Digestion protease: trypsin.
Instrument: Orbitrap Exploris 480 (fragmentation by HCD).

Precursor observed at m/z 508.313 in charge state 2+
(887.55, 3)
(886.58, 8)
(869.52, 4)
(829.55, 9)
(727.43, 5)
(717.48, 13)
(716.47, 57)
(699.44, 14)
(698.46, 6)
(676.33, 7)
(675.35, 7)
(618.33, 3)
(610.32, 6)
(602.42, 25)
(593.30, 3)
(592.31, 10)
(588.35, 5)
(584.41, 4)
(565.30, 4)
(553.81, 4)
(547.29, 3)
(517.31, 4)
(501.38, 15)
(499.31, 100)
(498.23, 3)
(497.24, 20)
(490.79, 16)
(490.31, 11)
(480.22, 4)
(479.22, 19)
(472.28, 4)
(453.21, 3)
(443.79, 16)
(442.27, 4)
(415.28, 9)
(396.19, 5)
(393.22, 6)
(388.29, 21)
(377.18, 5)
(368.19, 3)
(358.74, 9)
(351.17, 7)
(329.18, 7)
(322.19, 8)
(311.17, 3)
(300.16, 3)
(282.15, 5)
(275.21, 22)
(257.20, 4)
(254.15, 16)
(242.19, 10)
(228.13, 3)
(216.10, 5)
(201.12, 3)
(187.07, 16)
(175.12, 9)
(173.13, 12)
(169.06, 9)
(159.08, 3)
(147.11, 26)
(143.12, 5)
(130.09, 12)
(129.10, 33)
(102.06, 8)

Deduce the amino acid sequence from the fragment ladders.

With a charge of 2+, the precursor at m/z 508.313 amounts to 1014.611 Da as a neutral molecule.

y ladder (C-terminus first), start = water + proton (19.018):
y1 147.11: +128.09 = K
y2 275.21: +128.10 = K
y3 388.29: +113.08 = L/I
y4 501.38: +113.09 = L/I
y5 602.42: +101.04 = T
y6 716.47: +114.05 = N
y7 829.55: +113.08 = L/I
y8 886.58: +57.03 = G
Taking the last y ion from MH+ leaves 129.04 = E

b series, read from the N-terminus, beginning at a proton (1.007):
b 187.07: +186.06 = a gap that may be W, or A + D, or E + G (this step gives no order)
b 300.16: +113.09 = L/I

The peptide in the match is EGINTILKK, at 1014.607 Da by calculation. These steps cannot tell L from I.

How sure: 99%
Peak labels: 499.31 [prec-H2O^2], 716.47 [y6], 129.10 [y1-H2O], 147.11 [y1], 602.42 [y5], 275.21 [y2], 388.29 [y3], 497.24 [b5-H2O], 187.07 [b2], 443.79 [y8^2], 501.38 [y4], 699.44 [y6-NH3], 130.09 [y1-NH3], 242.19 [int(LK)], 169.06 [b2-H2O], 829.55 [y7], 358.74 [y6^2], 415.28 [y7^2], 102.06 [a1], 886.58 [y8], 329.18 [int(INT)], 698.46 [y6-H2O], 610.32 [b6-H2O], 396.19 [b4-H2O], 216.10 [int(NT)], 282.15 [b3-H2O], 257.20 [y2-H2O], 442.27 [int(INTI)], 584.41 [y5-H2O], 311.17 [int(INT-H2O)], 300.16 [b3], 159.08 [a2], 228.13 [int(IN)]